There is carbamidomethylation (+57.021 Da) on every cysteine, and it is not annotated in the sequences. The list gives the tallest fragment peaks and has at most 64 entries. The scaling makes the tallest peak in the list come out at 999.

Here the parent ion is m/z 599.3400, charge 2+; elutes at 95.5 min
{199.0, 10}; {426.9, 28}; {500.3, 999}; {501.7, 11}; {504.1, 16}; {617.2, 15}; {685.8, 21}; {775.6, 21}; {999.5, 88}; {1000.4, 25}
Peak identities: 504.1 (y4), 617.2 (y5 +L), 999.5 (y9), 500.3 (y9^2+), 199.0 (b2 +VV), 1000.4 (y9 M+1)
Top candidate: VVPGDILKLDE (confidence 0.90)
Modified residues: none
Elemental formula: C54H92N12O18
Precursor mass error: +0.2 ppm
Bond coverage: 3 of 10
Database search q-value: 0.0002
From protein: Plasma membrane ATPase 1 (pma1, P09627)
Protein positions: 194-204
Measured neutral mass: 1196.665 Da
Order not shown by the fragments: P3-I6, K8-E11

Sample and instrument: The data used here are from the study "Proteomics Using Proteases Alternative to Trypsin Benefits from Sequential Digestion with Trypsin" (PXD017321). Species sampled: Schizosaccharomyces pombe OY26. Run on LTQ Orbitrap Elite, fragmented with CID. Fragment m/z values are accurate only to about 0.5.